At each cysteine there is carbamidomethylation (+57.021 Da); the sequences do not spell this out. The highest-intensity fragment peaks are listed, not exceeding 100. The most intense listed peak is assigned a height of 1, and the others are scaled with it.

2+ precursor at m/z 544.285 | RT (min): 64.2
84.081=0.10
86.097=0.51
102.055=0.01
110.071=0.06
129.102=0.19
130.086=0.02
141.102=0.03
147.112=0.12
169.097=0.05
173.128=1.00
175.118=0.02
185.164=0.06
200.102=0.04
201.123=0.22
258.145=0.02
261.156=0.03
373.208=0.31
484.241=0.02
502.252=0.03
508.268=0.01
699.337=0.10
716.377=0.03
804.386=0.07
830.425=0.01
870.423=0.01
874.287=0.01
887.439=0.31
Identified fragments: [(147.112, "y1 +K"), (373.208, "y3 +PE"), (502.252, "y4 +E"), (716.377, "y6 +TI"), (830.425, "y7 +N"), (887.439, "y8 +G"), (201.123, "b2 +SL"), (258.145, "b3 +G"), (129.102, "y1-H2O"), (130.086, "y1-NH3"), (484.241, "y4-H2O"), (870.423, "y8-NH3"), (173.128, "a2"), (84.081, "K-NH3 immonium"), (86.097, "L/I immonium"), (102.055, "E immonium")]
Best match: SLGNTIEPEK
How sure: very strong, 99%
Molecular formula: C46H78N12O18 | Intensity explained: 86% | Backbone bonds with an ion: 6 of 9 | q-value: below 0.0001 | Protein: Isoleucine--tRNA ligase (ileS, Q88Q92) | Protein positions: 612-621 | Protein's organism: Pseudomonas putida | Precursor neutral mass: 1086.555 Da | Residues the ladder does not order: S1-L2, T5-I6, P8-E9

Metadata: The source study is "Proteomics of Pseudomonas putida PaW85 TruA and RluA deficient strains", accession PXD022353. Sample: Pseudomonas putida KT2440. Sample conditions: strain: PaW85 (KT2440 isogenic); material: whole cells; genotype: truA deletion; medium: M9 glucose + casamino acids; time: mid-log phase. Digest: trypsin. Instrument = LTQ Orbitrap XL.